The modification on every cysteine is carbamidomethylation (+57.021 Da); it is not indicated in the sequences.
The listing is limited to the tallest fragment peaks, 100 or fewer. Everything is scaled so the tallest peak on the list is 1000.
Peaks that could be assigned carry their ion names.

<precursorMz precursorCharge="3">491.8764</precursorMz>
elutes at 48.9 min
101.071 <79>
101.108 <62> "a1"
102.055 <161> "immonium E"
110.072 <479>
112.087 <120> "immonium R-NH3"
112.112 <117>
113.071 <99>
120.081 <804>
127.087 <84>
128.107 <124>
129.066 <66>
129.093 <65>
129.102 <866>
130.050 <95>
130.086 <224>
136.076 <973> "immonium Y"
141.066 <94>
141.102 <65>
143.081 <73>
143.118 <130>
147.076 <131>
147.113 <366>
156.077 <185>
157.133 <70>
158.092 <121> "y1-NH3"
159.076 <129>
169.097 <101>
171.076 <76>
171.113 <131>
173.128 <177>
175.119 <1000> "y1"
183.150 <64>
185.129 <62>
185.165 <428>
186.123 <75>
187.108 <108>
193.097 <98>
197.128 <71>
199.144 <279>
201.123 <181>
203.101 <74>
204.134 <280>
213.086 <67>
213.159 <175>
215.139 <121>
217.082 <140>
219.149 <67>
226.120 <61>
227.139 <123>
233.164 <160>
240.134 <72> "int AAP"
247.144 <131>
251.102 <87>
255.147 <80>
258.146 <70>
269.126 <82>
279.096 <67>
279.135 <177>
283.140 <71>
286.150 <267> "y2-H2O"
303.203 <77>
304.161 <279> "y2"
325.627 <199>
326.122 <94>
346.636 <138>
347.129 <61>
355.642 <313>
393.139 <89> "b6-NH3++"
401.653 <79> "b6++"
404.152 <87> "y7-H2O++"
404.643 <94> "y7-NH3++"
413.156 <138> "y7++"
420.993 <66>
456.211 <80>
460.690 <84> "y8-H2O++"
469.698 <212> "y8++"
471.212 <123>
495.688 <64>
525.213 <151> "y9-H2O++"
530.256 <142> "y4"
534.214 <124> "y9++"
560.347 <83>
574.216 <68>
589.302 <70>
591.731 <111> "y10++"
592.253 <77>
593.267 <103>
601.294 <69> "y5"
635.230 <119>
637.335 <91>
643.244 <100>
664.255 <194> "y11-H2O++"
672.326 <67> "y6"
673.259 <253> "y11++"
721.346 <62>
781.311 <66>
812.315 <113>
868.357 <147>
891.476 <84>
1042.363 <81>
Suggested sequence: KYDEIDAAPEER with a calcium ion in place of two protons (+37.947 Da); the site is not settled
Confidence: highly likely, 90%
Measured neutral mass: 1472.607 Da

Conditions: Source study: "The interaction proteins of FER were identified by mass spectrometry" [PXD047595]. Source species: Arabidopsis thaliana. Immunoprecipitation-mass spectrometry was used to identify proteins interacting with the receptor-like kinase FERONIA in Arabidopsis, using FER-GFP transgenic plants. A control pull-down was compared with FER-GFP pull-downs at 0 h and 6 h. Digestion of the proteins employed trypsin. Spectra were recorded on Q Exactive Plus using HCD fragmentation.